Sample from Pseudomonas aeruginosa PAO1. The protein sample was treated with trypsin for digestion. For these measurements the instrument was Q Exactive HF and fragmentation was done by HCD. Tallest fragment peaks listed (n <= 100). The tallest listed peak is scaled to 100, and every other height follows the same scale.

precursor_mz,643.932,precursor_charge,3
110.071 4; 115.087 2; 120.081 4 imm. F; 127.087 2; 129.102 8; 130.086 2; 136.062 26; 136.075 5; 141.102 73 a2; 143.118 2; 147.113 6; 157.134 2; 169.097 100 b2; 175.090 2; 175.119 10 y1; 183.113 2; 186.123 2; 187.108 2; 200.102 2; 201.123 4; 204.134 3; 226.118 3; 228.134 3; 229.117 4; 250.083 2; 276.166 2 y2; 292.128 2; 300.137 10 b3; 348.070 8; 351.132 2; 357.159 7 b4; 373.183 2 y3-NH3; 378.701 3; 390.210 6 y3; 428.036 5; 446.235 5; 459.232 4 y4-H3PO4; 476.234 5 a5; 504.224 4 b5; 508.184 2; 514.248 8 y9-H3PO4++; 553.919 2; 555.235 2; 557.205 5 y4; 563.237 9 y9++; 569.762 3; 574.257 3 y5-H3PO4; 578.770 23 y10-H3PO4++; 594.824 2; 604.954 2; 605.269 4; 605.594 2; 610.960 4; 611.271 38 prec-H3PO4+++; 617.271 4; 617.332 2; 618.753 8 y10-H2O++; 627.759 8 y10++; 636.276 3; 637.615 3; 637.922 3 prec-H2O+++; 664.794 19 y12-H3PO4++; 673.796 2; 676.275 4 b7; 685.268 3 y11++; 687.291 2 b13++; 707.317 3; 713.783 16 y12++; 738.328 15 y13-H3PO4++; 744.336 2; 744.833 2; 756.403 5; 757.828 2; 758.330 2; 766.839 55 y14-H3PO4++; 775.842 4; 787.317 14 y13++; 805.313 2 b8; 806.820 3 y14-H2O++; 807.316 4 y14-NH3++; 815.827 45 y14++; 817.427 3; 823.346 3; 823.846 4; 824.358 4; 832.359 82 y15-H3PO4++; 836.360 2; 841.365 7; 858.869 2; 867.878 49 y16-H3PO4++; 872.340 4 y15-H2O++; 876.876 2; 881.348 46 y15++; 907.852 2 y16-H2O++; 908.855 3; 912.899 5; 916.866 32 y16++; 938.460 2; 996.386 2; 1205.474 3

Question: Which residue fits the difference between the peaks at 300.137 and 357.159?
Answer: They sit 57.022 apart, and that matches glycine (G) (residue mass 57.021).

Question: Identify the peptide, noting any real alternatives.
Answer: PAMGFGDEPAREDS[Phospho]NTR
Reliability: confident

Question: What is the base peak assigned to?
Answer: The identity of the m/z 169.097 peak is b2: the first 2 residues (PA), charge 1+.

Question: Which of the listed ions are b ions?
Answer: b2, b3, b4, b5, b7, b8 and b13.

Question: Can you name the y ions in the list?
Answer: y1, y2, y3, y4, y9, y10, y11, y12, y13, y14, y15 and y16.